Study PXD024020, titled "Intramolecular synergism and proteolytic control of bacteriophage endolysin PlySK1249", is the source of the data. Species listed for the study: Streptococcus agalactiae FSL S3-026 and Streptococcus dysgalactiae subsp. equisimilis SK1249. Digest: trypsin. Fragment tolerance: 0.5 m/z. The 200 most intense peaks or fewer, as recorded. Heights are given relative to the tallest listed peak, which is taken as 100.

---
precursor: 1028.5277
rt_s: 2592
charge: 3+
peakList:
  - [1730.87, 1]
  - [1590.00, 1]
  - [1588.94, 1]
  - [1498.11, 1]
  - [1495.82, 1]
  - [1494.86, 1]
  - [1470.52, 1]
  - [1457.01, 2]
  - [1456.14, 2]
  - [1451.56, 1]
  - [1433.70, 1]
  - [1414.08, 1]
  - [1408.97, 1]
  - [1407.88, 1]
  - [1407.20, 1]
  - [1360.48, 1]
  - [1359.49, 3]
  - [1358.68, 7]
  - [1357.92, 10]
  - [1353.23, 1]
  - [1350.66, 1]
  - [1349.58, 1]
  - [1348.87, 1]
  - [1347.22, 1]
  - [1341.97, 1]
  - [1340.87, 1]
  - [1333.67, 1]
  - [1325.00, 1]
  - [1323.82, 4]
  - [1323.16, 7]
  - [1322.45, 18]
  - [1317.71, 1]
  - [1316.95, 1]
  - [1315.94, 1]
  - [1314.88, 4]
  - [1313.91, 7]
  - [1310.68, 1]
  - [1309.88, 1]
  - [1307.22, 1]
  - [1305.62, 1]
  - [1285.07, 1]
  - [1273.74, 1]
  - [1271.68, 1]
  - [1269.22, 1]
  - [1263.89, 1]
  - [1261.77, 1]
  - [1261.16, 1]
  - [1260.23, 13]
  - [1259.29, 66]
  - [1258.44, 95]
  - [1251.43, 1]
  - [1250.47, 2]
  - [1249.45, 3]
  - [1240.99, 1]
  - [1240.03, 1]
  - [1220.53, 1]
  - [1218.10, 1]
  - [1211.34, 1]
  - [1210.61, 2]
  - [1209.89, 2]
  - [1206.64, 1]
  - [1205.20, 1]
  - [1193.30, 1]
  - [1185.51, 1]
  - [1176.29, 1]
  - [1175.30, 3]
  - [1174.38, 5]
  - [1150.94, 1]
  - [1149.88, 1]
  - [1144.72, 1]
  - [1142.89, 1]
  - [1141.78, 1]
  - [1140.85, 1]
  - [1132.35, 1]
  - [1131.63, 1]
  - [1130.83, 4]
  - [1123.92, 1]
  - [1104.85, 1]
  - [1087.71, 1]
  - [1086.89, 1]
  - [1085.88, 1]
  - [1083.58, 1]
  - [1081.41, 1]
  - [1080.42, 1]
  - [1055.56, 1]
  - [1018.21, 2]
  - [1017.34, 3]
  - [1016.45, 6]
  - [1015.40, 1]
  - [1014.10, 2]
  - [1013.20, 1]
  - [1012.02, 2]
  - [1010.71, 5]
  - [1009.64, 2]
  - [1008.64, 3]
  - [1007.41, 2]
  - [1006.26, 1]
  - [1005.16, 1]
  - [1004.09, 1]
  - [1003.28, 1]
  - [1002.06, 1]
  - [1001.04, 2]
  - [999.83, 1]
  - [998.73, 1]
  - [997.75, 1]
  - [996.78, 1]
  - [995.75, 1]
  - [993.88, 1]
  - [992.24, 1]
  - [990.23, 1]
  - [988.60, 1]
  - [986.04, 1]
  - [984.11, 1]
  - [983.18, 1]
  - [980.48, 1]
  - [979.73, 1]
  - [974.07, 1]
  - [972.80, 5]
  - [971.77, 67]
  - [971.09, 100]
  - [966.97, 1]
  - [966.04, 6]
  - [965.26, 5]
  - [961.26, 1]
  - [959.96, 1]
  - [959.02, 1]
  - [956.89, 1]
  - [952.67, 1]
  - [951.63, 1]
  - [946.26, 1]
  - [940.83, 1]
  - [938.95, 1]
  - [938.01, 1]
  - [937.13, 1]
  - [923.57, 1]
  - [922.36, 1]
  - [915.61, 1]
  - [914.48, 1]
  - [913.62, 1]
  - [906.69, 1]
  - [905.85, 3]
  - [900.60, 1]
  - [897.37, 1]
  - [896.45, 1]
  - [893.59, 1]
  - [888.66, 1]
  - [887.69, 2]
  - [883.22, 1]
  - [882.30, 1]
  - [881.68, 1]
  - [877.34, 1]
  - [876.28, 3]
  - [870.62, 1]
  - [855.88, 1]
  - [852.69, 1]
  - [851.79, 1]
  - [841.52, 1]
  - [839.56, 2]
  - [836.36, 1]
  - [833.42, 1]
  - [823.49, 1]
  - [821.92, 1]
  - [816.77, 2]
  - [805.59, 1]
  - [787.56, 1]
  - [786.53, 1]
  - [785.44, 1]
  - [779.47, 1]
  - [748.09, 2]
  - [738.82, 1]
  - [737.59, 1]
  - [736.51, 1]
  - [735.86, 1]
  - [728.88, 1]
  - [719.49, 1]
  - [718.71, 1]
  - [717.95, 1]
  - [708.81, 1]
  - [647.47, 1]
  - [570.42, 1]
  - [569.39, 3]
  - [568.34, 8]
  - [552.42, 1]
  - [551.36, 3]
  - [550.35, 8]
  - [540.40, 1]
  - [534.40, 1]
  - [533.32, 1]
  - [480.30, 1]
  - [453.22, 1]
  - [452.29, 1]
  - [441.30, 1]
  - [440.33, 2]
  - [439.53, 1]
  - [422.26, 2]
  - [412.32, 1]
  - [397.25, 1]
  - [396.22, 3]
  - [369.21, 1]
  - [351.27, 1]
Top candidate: ATPVAQPASTTNAVAAHPEDAGLQPHVAAYK
Confidence: 99%
Molecular formula: C135H211N39O44; Precursor mass error: +4.6 ppm; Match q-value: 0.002; Source protein: Sip (C1KB88); Termini: one end was not made by the enzyme
Peak assignments: y26(2+) (1322.45), y27(2+) (1357.92), y27(3+) (905.85), y29(2+) (1456.14), y29(3+) (971.09), b5 (440.33), b6 (568.34), b6-H2O (550.35), y25(2+) or b26-H2O(2+) (1258.44), b5 M+1 (441.30), b6 M+1 (569.39)